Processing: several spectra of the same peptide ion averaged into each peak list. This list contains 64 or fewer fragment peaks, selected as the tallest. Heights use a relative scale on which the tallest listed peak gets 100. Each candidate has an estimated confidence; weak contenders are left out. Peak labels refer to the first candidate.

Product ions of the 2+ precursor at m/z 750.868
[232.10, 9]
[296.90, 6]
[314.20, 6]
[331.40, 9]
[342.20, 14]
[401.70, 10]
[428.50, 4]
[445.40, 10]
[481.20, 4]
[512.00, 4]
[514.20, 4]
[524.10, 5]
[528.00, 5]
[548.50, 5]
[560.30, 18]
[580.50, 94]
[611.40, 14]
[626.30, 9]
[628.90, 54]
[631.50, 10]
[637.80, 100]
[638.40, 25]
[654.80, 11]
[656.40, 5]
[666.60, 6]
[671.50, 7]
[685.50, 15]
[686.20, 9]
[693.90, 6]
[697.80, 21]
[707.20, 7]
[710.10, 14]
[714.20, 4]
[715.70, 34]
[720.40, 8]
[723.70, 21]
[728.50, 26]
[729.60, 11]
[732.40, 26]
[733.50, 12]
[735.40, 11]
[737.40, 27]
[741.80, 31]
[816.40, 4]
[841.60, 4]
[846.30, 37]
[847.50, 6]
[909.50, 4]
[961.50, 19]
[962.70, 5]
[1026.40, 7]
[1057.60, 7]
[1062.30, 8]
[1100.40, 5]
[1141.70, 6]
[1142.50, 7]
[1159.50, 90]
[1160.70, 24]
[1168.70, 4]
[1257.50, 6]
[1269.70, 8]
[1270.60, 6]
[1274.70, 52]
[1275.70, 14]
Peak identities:
- y2 +GR, 232.10
- y3 +V, 331.40
- y4 +N, 445.40
- y5 +D, 560.30
- y6 +A, 631.50
- y8 +TN, 846.30
- y9 +D, 961.50
- y9^2, 481.20
- y10 +T, 1062.30
- y11 +P, 1159.50
- y11^2, 580.50
- y12 +D, 1274.70
- y12^2, 637.80
- b3 +IID, 342.20
- b12, 1269.70
- y11-H2O, 1141.70
- y12-NH3, 1257.50
- y12-H2O^2, 628.90
- y13-H2O^2, 685.50
- p-H2O^2, 741.80
- y11 isotope, 1160.70
- b12 isotope, 1270.60
- y12 isotope, 1275.70
Likeliest peptide: IIDPTDTNADNVGR [98%]
Calculated monoisotopic mass: 1499.7216 Da; Intensity explained: 61%; Bond coverage: 10 of 13; From protein: Uncharacterized WD repeat-containing protein C343.17c (SPAC343.17c, Q9UT73)

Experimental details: The biological source of the sample is Schizosaccharomyces pombe. The peptide ions were fragmented by CID. MS2 resolution: low (0.5 m/z tolerance).